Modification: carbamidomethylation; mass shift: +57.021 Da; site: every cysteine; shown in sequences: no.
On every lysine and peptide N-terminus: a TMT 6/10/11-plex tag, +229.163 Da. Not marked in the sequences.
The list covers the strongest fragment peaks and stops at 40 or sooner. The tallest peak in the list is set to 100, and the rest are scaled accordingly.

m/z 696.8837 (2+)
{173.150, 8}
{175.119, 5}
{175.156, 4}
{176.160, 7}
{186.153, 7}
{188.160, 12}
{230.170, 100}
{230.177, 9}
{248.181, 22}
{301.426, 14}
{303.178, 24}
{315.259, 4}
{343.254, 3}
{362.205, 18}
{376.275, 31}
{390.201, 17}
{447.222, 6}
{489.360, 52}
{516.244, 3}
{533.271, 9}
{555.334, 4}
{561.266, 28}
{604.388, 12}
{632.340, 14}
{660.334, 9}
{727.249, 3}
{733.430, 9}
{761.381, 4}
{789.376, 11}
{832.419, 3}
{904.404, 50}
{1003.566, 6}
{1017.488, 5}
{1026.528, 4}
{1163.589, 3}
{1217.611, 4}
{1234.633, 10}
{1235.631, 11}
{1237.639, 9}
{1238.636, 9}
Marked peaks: 376.275: y1, 489.360: y2, 604.388: y3, 733.430: y4, 1003.566: y7, 390.201: b1, 447.222: b2, 561.266: b3, 660.334: b4, 789.376: b5, 904.404: b6, 1017.488: b7, 362.205: a1, 533.271: a3, 632.340: a4, 761.381: a5, 230.170: whole tag
ID: CGNVEDIK (high)
Calculated monoisotopic mass: 1391.7484 Da
Error: +3.2 ppm
Share of listed intensity explained: 68%
Bond coverage: 7 of 7
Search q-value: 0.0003
Protein match: NFX1-type zinc finger-containing protein 1 (Znfx1, Q8R151)
Taxon: Mus musculus
Observed mass: 1391.753 Da
Order not fixed by the main ion series: none

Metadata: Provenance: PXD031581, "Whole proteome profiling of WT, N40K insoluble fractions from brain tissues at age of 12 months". The biological material was derived from Mus musculus. Proteins were subjected to digestion with trypsin. Instrument = Q Exactive HF; fragmentation = HCD.